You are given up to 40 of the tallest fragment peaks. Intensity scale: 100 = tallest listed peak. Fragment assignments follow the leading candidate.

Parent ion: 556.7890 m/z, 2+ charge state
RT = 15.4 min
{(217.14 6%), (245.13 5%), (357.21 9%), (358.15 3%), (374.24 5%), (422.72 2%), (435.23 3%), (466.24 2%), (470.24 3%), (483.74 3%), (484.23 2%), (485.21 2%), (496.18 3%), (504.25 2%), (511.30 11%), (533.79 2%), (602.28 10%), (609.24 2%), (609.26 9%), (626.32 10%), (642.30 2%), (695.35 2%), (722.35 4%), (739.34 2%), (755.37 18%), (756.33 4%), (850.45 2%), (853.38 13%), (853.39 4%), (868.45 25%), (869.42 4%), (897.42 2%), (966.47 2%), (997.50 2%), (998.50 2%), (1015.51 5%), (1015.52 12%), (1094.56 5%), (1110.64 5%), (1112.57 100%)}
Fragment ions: a2 = 217.14 | b2 = 245.13 | y3-NH3 = 357.21 | y3 = 374.24 | b8++ = 483.74 | int. EDHN = 496.18 | y4 = 511.30 | b5 = 602.28 | y5 = 626.32 | b6 = 739.34 | y6 = 755.37 | y7-H2O = 850.45 | b7 = 853.38 | y7 = 868.45 | b8 = 966.47 | y8-H2O = 997.50 | y8-NH3 = 998.50 | y8 = 1015.52 | precursor = 1112.57
Best match: PFLEDHNIK
Conf.: secure, 99%
Precursor error: -2.5 ppm
Bonds covered: 8 of 8
From protein: Alpha-glucan phosphorylase (Amuc_0235, B2UMC9)
Protein positions: 94-102
Measured neutral mass: 1111.563 Da
Peptide ends: one end was not made by the enzyme
Order not shown by the fragments: none

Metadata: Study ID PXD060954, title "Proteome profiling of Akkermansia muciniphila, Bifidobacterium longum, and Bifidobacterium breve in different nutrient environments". Origin (species): Akkermansia muciniphila ATCC BAA-835. The sample: strain: ATCC BAA-835; treatment: monoculture; medium: BHI base medium; material: cell pellet; time: 24 h. The digest was prepared with trypsin. The instrument in this experiment was timsTOF Pro.